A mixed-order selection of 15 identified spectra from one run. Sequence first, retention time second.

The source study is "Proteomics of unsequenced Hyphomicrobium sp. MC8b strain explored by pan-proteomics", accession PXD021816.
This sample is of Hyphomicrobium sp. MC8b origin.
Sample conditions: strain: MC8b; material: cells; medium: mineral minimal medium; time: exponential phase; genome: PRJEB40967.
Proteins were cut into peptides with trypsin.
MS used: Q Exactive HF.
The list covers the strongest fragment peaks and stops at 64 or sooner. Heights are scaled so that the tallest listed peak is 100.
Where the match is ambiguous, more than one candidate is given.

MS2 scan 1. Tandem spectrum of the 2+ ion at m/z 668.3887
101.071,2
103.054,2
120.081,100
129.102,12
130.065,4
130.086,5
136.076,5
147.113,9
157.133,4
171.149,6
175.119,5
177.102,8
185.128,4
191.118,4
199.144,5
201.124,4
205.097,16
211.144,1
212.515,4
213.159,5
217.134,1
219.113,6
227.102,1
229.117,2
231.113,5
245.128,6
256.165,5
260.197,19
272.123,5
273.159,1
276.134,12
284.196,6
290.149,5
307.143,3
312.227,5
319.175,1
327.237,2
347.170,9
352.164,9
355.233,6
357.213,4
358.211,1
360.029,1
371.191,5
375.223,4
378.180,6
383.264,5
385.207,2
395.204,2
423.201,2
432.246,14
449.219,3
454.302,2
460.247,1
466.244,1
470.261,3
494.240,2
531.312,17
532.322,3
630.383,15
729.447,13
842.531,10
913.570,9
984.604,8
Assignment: FGFAALVVVGDLK
ID confidence: 0.99
Explained peaks:
| m/z | ion |
|---|---|
| 147.113 | y1 |
| 260.197 | y2 |
| 375.223 | y3 |
| 432.246 | y4 |
| 531.312 | y5 |
| 630.383 | y6 |
| 729.447 | y7 |
| 842.531 | y8 |
| 913.570 | y9 |
| 984.604 | y10 |
| 205.097 | b2 |
| 352.164 | b3 |
| 423.201 | b4 |
| 494.240 | b5 |
| 129.102 | y1-18 |
| 130.086 | y1-17 |
| 357.213 | y3-18 |
| 177.102 | a2 |
| 395.204 | a4 |
| 466.244 | a5 |
| 157.133 | int(AL-28) |
| 171.149 | int(VV-28) |
| 185.128 | int(AL) |
| 191.118 | int(FA-28) |
| 199.144 | int(VV) |
| 201.124 | int(DL-28) |
| 213.159 | int(LV) |
| 219.113 | int(FA) |
| 229.117 | int(DL) |
| 256.165 | int(AAL) |
| 272.123 | int(VGD) |
| 276.134 | int(GFA) |
| 284.196 | int(ALV) |
| 290.149 | int(FAA) |
| 312.227 | int(LVV) |
| 347.170 | int(GFAA) |
| 355.233 | int(AALV) |
| 371.191 | int(VVGD) |
| 383.264 | int(ALVV) |
| 385.207 | int(VGDL) |
| 120.081 | immonium F |
RT (min): 84.0

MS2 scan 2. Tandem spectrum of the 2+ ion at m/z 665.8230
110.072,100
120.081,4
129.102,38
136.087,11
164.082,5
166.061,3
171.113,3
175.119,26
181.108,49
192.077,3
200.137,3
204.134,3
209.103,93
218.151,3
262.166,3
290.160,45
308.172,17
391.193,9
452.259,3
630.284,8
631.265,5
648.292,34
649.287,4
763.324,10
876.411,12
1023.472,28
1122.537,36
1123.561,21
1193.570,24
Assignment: HAVFIDQETDR
ID confidence: 0.99
Explained peaks:
| m/z | ion |
|---|---|
| 175.119 | y1 |
| 391.193 | y3 |
| 648.292 | y5 |
| 763.324 | y6 |
| 876.411 | y7 |
| 1023.472 | y8 |
| 1122.537 | y9 |
| 1193.570 | y10 |
| 209.103 | b2 |
| 308.172 | b3 |
| 630.284 | y5-18 |
| 631.265 | y5-17 |
| 290.160 | b3-18 |
| 181.108 | a2 |
| 171.113 | int(AV) |
| 110.072 | immonium H |
| 120.081 | immonium F |
RT (min): 24.6

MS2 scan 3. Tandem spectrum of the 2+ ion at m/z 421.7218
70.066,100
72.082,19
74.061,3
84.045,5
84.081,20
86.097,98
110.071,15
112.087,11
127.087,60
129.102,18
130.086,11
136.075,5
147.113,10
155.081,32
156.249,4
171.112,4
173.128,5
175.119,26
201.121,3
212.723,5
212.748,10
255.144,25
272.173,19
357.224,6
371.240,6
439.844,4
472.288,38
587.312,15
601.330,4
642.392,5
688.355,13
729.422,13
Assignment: GPTDTVPR
ID confidence: 0.99
Explained peaks:
| m/z | ion |
|---|---|
| 175.119 | y1 |
| 272.173 | y2 |
| 371.240 | y3 |
| 472.288 | y4 |
| 587.312 | y5 |
| 155.081 | b2 |
| 255.144 | y2-17 |
| 127.087 | a2 |
| 70.066 | immonium P |
| 72.082 | immonium V |
| 74.061 | immonium T |
| 112.087 | immonium R-17 |
RT (min): 16.6

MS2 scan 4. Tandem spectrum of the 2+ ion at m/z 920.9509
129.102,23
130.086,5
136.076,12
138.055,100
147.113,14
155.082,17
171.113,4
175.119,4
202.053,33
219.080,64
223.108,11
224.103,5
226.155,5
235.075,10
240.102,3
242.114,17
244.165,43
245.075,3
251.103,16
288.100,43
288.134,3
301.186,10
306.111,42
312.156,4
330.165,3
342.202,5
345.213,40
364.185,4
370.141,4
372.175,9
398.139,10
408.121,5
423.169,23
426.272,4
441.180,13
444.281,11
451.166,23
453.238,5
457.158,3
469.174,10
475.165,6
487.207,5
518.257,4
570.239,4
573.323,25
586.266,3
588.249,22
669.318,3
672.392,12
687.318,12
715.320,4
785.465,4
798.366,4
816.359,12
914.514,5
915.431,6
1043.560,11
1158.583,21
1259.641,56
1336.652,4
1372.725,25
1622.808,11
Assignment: AM[Oxidation]SYITDEELVEVTPK
ID confidence: 0.99
Explained peaks:
| m/z | ion |
|---|---|
| 147.113 | y1 |
| 244.165 | y2 |
| 345.213 | y3 |
| 444.281 | y4 |
| 573.323 | y5 |
| 672.392 | y6 |
| 785.465 | y7 |
| 914.514 | y8 |
| 1043.560 | y9 |
| 1158.583 | y10 |
| 1259.641 | y11 |
| 1372.725 | y12 |
| 1622.808 | y14 |
| 219.080 | b2 |
| 306.111 | b3 |
| 469.174 | b4 |
| 129.102 | y1-18 |
| 130.086 | y1-17 |
| 226.155 | y2-18 |
| 426.272 | y4-18 |
| 155.082 | b2-64 |
| 242.114 | b3-64 |
| 288.100 | b3-18 |
| 451.166 | b4-18 |
| 518.257 | b5-64 |
| 441.180 | a4 |
| 223.108 | int(SY-28) |
| 235.075 | int(M[Oxidation]S) |
| 245.075 | int(DE) |
| 251.103 | int(SY) |
| 312.156 | int(ITD-18) |
| 330.165 | int(ITD) |
| 342.202 | int(ELV) |
| 364.185 | int(SYI) |
| 372.175 | int(EEL) |
| 398.139 | int(M[Oxidation]SY) |
| 475.165 | int(TDEE) |
| 136.076 | immonium Y |
RT (min): 66.5

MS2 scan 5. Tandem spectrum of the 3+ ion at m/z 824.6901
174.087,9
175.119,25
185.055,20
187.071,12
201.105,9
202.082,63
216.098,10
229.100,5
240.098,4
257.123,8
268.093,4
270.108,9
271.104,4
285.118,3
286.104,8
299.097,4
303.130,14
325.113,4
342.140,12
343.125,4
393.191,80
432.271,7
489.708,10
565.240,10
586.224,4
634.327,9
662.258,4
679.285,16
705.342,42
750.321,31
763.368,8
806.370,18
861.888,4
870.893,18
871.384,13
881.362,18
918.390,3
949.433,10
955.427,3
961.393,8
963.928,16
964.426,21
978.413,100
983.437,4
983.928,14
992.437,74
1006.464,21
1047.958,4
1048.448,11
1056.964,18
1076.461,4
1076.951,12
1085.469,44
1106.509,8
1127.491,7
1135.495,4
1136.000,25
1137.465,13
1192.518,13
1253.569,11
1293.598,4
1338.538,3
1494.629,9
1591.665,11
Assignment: SNTGEGGEESDRFKPMANGDSMR
ID confidence: 0.99
Explained peaks:
| m/z | ion |
|---|---|
| 175.119 | y1 |
| 393.191 | y3 |
| 565.240 | y5 |
| 679.285 | y6 |
| 750.321 | y7 |
| 881.362 | y8 |
| 978.413 | y9 |
| 489.708 | y9(2+) |
| 1106.509 | y10 |
| 1253.569 | y11 |
| 705.342 | y12(2+) |
| 806.370 | y14(2+) |
| 870.893 | y15(2+) |
| 963.928 | y17(2+) |
| 992.437 | y18(2+) |
| 1056.964 | y19(2+) |
| 1085.469 | y20(2+) |
| 1136.000 | y21(2+) |
| 202.082 | b2 |
| 303.130 | b3 |
| 662.258 | y6-17 |
| 961.393 | y9-17 |
| 983.437 | y18-18(2+) |
| 983.928 | y18-17(2+) |
| 1047.958 | y19-18(2+) |
| 1048.448 | y19-17(2+) |
| 1076.461 | y20-18(2+) |
| 1076.951 | y20-17(2+) |
| 185.055 | b2-17 |
| 285.118 | b3-18 |
| 286.104 | b3-17 |
| 342.140 | b4-18 |
| 343.125 | b4-17 |
| 174.087 | a2 |
| 187.071 | int(GE) |
| 201.105 | int(PM-28) |
| 216.098 | int(NT) |
| 229.100 | int(PM) |
| 432.271 | int(RFK) |
| 964.426 | y17(2+) M+1 |
RT (min): 28.0

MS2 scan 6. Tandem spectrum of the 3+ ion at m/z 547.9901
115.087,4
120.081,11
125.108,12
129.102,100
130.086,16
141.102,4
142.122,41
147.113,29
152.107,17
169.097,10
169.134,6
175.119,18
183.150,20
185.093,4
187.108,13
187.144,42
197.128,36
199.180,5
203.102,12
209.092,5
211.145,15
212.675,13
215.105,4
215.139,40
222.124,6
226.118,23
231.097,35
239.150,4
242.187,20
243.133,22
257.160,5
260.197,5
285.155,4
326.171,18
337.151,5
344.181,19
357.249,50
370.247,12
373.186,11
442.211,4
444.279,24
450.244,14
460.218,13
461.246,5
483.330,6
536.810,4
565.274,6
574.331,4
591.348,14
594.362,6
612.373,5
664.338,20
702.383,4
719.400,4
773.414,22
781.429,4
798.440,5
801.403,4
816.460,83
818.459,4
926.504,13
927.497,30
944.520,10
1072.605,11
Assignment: LTELLKQPQFSPLK
ID confidence: 0.99
Explained peaks:
| m/z | ion |
|---|---|
| 147.113 | y1 |
| 260.197 | y2 |
| 357.249 | y3 |
| 444.279 | y4 |
| 591.348 | y5 |
| 719.400 | y6 |
| 816.460 | y7 |
| 944.520 | y8 |
| 1072.605 | y9 |
| 536.810 | y9(2+) |
| 215.139 | b2 |
| 344.181 | b3 |
| 129.102 | y1-18 |
| 130.086 | y1-17 |
| 242.187 | y2-18 |
| 702.383 | y6-17 |
| 926.504 | y8-18 |
| 927.497 | y8-17 |
| 197.128 | b2-18 |
| 326.171 | b3-18 |
| 187.144 | a2 |
| 183.150 | int(PL-28) |
| 185.093 | int(SP) |
| 203.102 | int(TE-28) |
| 211.145 | int(PL) |
| 226.118 | int(QP) |
| 231.097 | int(TE) |
| 243.133 | int(EL) |
| 257.160 | int(KQ) |
| 370.247 | int(LKQ) |
| 373.186 | int(PQF) |
| 460.218 | int(PQFS) |
| 483.330 | int(LLKQ) |
| 120.081 | immonium F |
RT (min): 60.3

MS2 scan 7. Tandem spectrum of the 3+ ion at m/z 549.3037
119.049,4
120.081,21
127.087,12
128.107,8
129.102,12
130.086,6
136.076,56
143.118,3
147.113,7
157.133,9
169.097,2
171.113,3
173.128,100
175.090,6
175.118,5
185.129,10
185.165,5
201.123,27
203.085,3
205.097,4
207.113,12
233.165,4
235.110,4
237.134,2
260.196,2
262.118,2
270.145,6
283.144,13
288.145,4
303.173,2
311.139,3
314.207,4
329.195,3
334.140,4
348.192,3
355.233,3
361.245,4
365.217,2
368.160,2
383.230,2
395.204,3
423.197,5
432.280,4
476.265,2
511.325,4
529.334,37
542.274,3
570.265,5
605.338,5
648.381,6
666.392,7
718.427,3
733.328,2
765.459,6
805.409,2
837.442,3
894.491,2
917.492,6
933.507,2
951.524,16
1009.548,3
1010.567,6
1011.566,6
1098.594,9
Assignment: TVLAYFGEVHPATLK
ID confidence: 0.99
Explained peaks:
| m/z | ion |
|---|---|
| 147.113 | y1 |
| 260.196 | y2 |
| 361.245 | y3 |
| 432.280 | y4 |
| 529.334 | y5 |
| 666.392 | y6 |
| 765.459 | y7 |
| 383.230 | y7(2+) |
| 951.524 | y9 |
| 476.265 | y9(2+) |
| 1098.594 | y10 |
| 201.123 | b2 |
| 314.207 | b3 |
| 129.102 | y1-18 |
| 130.086 | y1-17 |
| 511.325 | y5-18 |
| 648.381 | y6-18 |
| 933.507 | y9-18 |
| 173.128 | a2 |
| 157.133 | int(LA-28) |
| 169.097 | int(PA) |
| 185.129 | int(LA) |
| 205.097 | int(FG) |
| 237.134 | int(VH) |
| 270.145 | int(PAT) |
| 283.144 | int(YF-28) |
| 311.139 | int(YF) |
| 334.140 | int(FGE) |
| 348.192 | int(LAY) |
| 368.160 | int(YFG) |
| 423.197 | int(GEVH) |
| 120.081 | immonium F |
| 136.076 | immonium Y |
RT (min): 64.3

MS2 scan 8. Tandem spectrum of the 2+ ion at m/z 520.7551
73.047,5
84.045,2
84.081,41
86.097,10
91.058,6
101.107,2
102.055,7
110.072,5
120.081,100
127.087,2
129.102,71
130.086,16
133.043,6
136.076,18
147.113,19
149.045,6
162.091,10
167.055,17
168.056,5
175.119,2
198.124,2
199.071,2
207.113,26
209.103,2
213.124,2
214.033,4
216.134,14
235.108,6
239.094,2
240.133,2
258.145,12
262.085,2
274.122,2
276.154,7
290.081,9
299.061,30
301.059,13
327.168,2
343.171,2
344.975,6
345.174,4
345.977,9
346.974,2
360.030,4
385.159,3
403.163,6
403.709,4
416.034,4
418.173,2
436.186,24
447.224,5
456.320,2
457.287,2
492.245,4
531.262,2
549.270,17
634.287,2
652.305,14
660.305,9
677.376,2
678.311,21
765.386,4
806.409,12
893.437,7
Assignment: FSKEIC[Carbamidomethyl]EK
ID confidence: 0.90
Explained peaks:
| m/z | ion |
|---|---|
| 147.113 | y1 |
| 276.154 | y2 |
| 436.186 | y3 |
| 549.270 | y4 |
| 678.311 | y5 |
| 806.409 | y6 |
| 403.709 | y6(2+) |
| 893.437 | y7 |
| 447.224 | y7(2+) |
| 235.108 | b2 |
| 492.245 | b4 |
| 129.102 | y1-18 |
| 130.086 | y1-17 |
| 258.145 | y2-18 |
| 418.173 | y3-18 |
| 531.262 | y4-18 |
| 660.305 | y5-18 |
| 207.113 | a2 |
| 198.124 | int(SK-18) |
| 216.134 | int(SK) |
| 262.085 | int(C[Carbamidomethyl]E-28) |
| 274.122 | int(IC[Carbamidomethyl]) |
| 290.081 | int(C[Carbamidomethyl]E) |
| 327.168 | int(SKE-18) |
| 345.174 | int(SKE) |
| 403.163 | int(EIC[Carbamidomethyl]) |
| 84.045 | immonium E-18 |
| 84.081 | immonium K-17 |
| 86.097 | immonium L/I |
| 101.107 | immonium K |
| 102.055 | immonium E |
| 120.081 | immonium F |
| 133.043 | immonium C(cam) |
RT (min): 11.8

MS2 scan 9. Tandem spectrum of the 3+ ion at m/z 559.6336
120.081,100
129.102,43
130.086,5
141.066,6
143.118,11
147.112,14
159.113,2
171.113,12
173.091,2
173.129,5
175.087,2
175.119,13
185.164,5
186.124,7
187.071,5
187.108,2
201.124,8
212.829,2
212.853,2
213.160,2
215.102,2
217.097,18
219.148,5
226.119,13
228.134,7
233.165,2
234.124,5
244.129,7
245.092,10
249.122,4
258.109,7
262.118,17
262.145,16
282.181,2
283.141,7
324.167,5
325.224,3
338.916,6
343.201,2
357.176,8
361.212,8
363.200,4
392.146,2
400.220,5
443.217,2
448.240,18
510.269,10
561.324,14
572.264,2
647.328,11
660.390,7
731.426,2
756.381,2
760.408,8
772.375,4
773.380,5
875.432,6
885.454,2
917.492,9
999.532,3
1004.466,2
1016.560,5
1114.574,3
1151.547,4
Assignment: FNVGDKVDAAVISVDK
ID confidence: 0.99
Explained peaks:
| m/z | ion |
|---|---|
| 147.112 | y1 |
| 361.212 | y3 |
| 448.240 | y4 |
| 561.324 | y5 |
| 660.390 | y6 |
| 731.426 | y7 |
| 917.492 | y9 |
| 1016.560 | y10 |
| 262.118 | b2 |
| 760.408 | b7 |
| 875.432 | b8 |
| 129.102 | y1-18 |
| 130.086 | y1-17 |
| 244.129 | y2-18 |
| 343.201 | y3-18 |
| 999.532 | y10-17 |
| 245.092 | b2-17 |
| 234.124 | a2 |
| 143.118 | int(AV-28) |
| 159.113 | int(SV-28) |
| 171.113 | int(AV) |
| 173.129 | int(IS-28) |
| 185.164 | int(VI-28) |
| 187.071 | int(DA) |
| 187.108 | int(SV) |
| 201.124 | int(IS) |
| 213.160 | int(VI) |
| 215.102 | int(VD) |
| 258.109 | int(DAA) |
| 357.176 | int(VDAA) |
| 400.220 | int(VGDK) |
| 120.081 | immonium F |
RT (min): 59.9

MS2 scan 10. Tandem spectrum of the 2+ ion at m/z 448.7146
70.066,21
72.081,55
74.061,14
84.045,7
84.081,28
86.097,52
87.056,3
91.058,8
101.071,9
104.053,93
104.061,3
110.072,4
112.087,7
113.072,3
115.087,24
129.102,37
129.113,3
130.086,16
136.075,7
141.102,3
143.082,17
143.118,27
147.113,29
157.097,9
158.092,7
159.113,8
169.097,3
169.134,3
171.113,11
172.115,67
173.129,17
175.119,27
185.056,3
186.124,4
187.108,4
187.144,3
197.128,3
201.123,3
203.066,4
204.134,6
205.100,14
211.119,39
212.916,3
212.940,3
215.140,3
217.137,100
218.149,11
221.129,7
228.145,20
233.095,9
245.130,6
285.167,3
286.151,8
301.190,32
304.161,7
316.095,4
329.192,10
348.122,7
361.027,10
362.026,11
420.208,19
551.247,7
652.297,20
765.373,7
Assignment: MLTMDSAK
ID confidence: 0.99
Explained peaks:
| m/z | ion |
|---|---|
| 147.113 | y1 |
| 218.149 | y2 |
| 420.208 | y4 |
| 551.247 | y5 |
| 652.297 | y6 |
| 765.373 | y7 |
| 245.130 | b2 |
| 129.102 | y1-18 |
| 130.086 | y1-17 |
| 201.123 | y2-17 |
| 217.137 | a2 |
| 348.122 | int(TMD) |
| 74.061 | immonium T |
| 84.081 | immonium K-17 |
| 86.097 | immonium L/I |
| 104.053 | immonium M |
RT (min): 28.4

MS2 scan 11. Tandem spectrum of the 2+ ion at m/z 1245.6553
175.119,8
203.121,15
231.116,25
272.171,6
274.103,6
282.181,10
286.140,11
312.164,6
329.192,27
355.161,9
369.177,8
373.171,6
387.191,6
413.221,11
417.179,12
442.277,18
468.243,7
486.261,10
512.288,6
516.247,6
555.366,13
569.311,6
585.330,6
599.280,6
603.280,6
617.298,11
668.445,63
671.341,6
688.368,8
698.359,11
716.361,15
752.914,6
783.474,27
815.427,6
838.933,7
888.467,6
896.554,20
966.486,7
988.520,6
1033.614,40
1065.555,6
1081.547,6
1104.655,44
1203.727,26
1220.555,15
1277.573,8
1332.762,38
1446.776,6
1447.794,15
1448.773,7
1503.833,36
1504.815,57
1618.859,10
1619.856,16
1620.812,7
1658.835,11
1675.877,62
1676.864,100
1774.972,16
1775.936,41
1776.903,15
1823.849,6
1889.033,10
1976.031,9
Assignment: VMVGESLVGDGNEVAHIDLIIGPR
ID confidence: 0.99
Explained peaks:
| m/z | ion |
|---|---|
| 175.119 | y1 |
| 272.171 | y2 |
| 329.192 | y3 |
| 442.277 | y4 |
| 555.366 | y5 |
| 668.445 | y6 |
| 783.474 | y7 |
| 896.554 | y8 |
| 1033.614 | y9 |
| 1104.655 | y10 |
| 1203.727 | y11 |
| 1332.762 | y12 |
| 1503.833 | y14 |
| 1618.859 | y15 |
| 1675.877 | y16 |
| 1774.972 | y17 |
| 231.116 | b2 |
| 516.247 | b5 |
| 603.280 | b6 |
| 716.361 | b7 |
| 815.427 | b8 |
| 1081.547 | b21(2+) |
| 312.164 | y3-17 |
| 1658.835 | y16-17 |
| 698.359 | b7-18 |
| 203.121 | a2 |
| 688.368 | a7 |
| 274.103 | int(GES) |
| 286.140 | int(VGE) |
| 373.171 | int(VGES) |
| 417.179 | int(MVGE) |
| 1619.856 | y15 M+1 |
RT (min): 81.8

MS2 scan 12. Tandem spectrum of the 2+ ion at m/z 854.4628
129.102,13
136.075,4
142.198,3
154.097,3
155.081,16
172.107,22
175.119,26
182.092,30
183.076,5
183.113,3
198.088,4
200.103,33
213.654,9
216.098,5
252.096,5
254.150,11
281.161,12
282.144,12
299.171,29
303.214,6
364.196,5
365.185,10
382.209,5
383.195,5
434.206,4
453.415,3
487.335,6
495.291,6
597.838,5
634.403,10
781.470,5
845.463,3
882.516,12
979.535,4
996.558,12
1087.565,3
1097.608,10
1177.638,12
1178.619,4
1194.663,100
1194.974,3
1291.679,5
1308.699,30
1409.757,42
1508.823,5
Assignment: QAVTNPTNTFFAIKR
ID confidence: 0.99
Explained peaks:
| m/z | ion |
|---|---|
| 175.119 | y1 |
| 303.214 | y2 |
| 487.335 | y4 |
| 634.403 | y5 |
| 781.470 | y6 |
| 882.516 | y7 |
| 996.558 | y8 |
| 1097.608 | y9 |
| 1194.663 | y10 |
| 597.838 | y10(2+) |
| 1308.699 | y11 |
| 1409.757 | y12 |
| 1508.823 | y13 |
| 200.103 | b2 |
| 299.171 | b3 |
| 979.535 | y8-17 |
| 1177.638 | y10-17 |
| 1291.679 | y11-17 |
| 182.092 | b2-18 |
| 183.076 | b2-17 |
| 281.161 | b3-18 |
| 282.144 | b3-17 |
| 382.209 | b4-18 |
| 383.195 | b4-17 |
| 172.107 | a2 |
| 845.463 | precursor-18(2+) |
| 198.088 | int(TN-18) |
| 216.098 | int(TN) |
RT (min): 52.3

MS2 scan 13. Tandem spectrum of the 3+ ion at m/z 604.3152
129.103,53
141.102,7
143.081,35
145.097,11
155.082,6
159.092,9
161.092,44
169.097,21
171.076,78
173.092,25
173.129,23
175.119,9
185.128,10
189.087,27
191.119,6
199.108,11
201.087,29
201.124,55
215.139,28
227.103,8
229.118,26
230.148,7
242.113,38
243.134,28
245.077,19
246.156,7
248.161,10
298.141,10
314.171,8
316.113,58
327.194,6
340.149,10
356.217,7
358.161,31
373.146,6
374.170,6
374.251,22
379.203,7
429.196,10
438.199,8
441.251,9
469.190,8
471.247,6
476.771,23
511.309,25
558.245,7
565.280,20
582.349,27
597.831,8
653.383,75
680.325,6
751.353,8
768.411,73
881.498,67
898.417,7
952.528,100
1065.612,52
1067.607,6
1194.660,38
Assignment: STAEDIELALDAAHKAR
ID confidence: 0.99
Explained peaks:
| m/z | ion |
|---|---|
| 175.119 | y1 |
| 246.156 | y2 |
| 374.251 | y3 |
| 511.309 | y4 |
| 582.349 | y5 |
| 653.383 | y6 |
| 327.194 | y6(2+) |
| 768.411 | y7 |
| 881.498 | y8 |
| 441.251 | y8(2+) |
| 952.528 | y9 |
| 476.771 | y9(2+) |
| 1065.612 | y10 |
| 1194.660 | y11 |
| 597.831 | y11(2+) |
| 189.087 | b2 |
| 171.076 | b2-18 |
| 242.113 | b3-18 |
| 161.092 | a2 |
| 143.081 | int(AA) |
| 145.097 | int(TA-28) |
| 155.082 | int(TA-18) |
| 173.092 | int(TA) |
| 185.128 | int(LA) |
| 201.087 | int(AE) |
| 201.124 | int(DI-28) |
| 215.139 | int(IE-28) |
| 229.118 | int(DI) |
| 243.134 | int(IE) |
| 245.077 | int(ED) |
| 314.171 | int(ELA) |
| 316.113 | int(AED) |
| 340.149 | int(EDI-18) |
| 356.217 | int(IEL) |
| 358.161 | int(EDI) |
| 429.196 | int(AEDI) |
| 471.247 | int(DIEL) |
RT (min): 56.5

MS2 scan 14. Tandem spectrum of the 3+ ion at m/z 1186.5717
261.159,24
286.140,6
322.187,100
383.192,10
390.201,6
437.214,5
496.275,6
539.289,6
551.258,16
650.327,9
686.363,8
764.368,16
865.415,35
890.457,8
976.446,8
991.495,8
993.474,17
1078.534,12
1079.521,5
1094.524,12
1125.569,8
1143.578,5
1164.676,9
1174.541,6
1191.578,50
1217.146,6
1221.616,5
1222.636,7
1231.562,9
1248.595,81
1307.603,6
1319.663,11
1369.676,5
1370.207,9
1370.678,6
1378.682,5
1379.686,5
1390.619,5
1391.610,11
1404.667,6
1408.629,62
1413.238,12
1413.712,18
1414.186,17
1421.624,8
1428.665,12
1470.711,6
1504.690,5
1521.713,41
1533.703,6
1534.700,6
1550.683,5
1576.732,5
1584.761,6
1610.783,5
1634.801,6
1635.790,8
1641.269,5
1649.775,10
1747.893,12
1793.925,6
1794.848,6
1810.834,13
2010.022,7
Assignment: FLENNDSTGFFRPLGDLILC[Carbamidomethyl]GPTQTNVNDFR
ID confidence: 0.99
Explained peaks:
| m/z | ion |
|---|---|
| 322.187 | y2 |
| 437.214 | y3 |
| 551.258 | y4 |
| 650.327 | y5 |
| 764.368 | y6 |
| 865.415 | y7 |
| 993.474 | y8 |
| 1094.524 | y9 |
| 1191.578 | y10 |
| 1248.595 | y11 |
| 1408.629 | y12 |
| 1521.713 | y13 |
| 1634.801 | y14 |
| 1747.893 | y15 |
| 1143.578 | y20(2+) |
| 1369.676 | y24(2+) |
| 1470.711 | y26(2+) |
| 1584.761 | y28(2+) |
| 261.159 | b2 |
| 390.201 | b3 |
| 1428.665 | b12 |
| 1810.834 | b16 |
| 976.446 | y8-17 |
| 1174.541 | y10-17 |
| 1231.562 | y11-17 |
| 1390.619 | y12-18 |
| 1391.610 | y12-17 |
| 1504.690 | y13-17 |
| 286.140 | int(LGD) |
| 383.192 | int(PLGD) |
| 496.275 | int(PLGDL) |
| 1635.790 | y14 M+1 |
RT (min): 84.7

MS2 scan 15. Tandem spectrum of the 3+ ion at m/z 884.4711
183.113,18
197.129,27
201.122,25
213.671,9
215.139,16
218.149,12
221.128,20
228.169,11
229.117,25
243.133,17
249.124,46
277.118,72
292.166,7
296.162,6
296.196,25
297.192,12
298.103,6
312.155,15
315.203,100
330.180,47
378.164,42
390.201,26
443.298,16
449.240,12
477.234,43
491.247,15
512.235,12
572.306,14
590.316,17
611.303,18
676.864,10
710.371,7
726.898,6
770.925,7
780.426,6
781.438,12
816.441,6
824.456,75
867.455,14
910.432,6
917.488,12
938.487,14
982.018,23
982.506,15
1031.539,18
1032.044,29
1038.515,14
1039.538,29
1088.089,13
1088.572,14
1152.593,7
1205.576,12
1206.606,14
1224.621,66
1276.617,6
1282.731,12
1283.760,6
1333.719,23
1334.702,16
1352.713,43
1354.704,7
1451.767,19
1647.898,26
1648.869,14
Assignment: VTFEIVEADPVVKGQTASSSYKPAK
ID confidence: 0.99
Explained peaks:
| m/z | ion |
|---|---|
| 218.149 | y2 |
| 315.203 | y3 |
| 443.298 | y4 |
| 780.426 | y7 |
| 867.455 | y8 |
| 938.487 | y9 |
| 1039.538 | y10 |
| 1224.621 | y12 |
| 1352.713 | y13 |
| 676.864 | y13(2+) |
| 1451.767 | y14 |
| 1647.898 | y16 |
| 824.456 | y16(2+) |
| 917.488 | y18(2+) |
| 982.018 | y19(2+) |
| 1031.539 | y20(2+) |
| 1088.089 | y21(2+) |
| 1152.593 | y22(2+) |
| 201.122 | b2 |
| 477.234 | b4 |
| 590.316 | b5 |
| 297.192 | y3-18 |
| 1206.606 | y12-18 |
| 1334.702 | y13-18 |
| 183.113 | b2-18 |
| 330.180 | b3-18 |
| 572.306 | b5-18 |
| 449.240 | a4 |
| 197.129 | int(PV) |
| 215.139 | int(EI-28) |
| 221.128 | int(TF-28) |
| 228.169 | int(VK) |
| 229.117 | int(VE) |
| 243.133 | int(EI) |
| 249.124 | int(TF) |
| 277.118 | int(FE) |
| 292.166 | int(YK) |
| 296.196 | int(PVV) |
| 312.155 | int(DPV) |
| 378.164 | int(TFE) |
| 390.201 | int(FEI) |
| 491.247 | int(TFEI) |
| 1032.044 | y20(2+) M+1 |
RT (min): 52.0